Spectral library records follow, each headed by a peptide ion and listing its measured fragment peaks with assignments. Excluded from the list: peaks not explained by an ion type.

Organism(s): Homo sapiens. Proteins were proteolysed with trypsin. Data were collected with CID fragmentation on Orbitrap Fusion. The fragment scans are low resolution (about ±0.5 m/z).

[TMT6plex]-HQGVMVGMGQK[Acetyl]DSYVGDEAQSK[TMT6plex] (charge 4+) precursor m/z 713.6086
326.45	6	b4++
376.28	41	y1
377.41	5	y1 M+1
391.86	9	b5++
441.48	20	b6++
463.30	66	y2
464.41	9	y2 M+1
469.99	15	b7++
535.40	20	b8++ or b3-NH3
563.87	7	b9++
591.60	54	y3
628.15	26	b10++
630.43	10	b15+++
645.49	6	y4-NH3
651.55	9	b4
662.49	9	y4
730.99	26	b18+++
754.64	42	b19+++
770.65	15	b12++
782.42	8	b5
797.30	20	b20+++
814.25	15	b13++
826.46	100	b21+++
881.48	6	b6
895.78	38	b14++
945.43	82	b15++
963.54	6	y7
973.94	13	b16++
1095.70	26	b18++
1131.01	11	b19++
Assignment confidence: very strong

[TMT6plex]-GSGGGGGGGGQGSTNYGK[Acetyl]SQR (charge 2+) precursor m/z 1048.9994
374.25	19	b2
390.21	29	y3
431.17	17	b3
488.11	20	b4
545.16	26	b5
602.17	23	b6
617.21	60	y5
659.28	29	b7
716.28	23	b8
773.23	41	b9
780.37	67	y6
830.29	39	b10
877.40	21	y7-NH3
894.44	50	y7
930.45	19	a11
958.54	100	b11
995.51	50	y8
1015.68	56	b12
1039.92	72	p-H2O++
1082.69	35	y9
1102.56	55	b13
1139.65	89	y10
1175.71	11	a14
1185.69	13	b14-H2O
1203.68	42	b14
1267.69	22	y11
1317.71	71	b15
1324.65	26	y12
1381.80	30	y13
1438.71	27	y14
1480.81	88	b16
1495.76	32	y15
1537.84	37	b17
1552.91	28	y16
1609.85	25	y17
1666.87	23	y18
1708.09	48	b18
1723.90	34	y19
1794.92	14	b19
1810.73	16	y20
1923.12	53	b20
Assignment confidence: very strong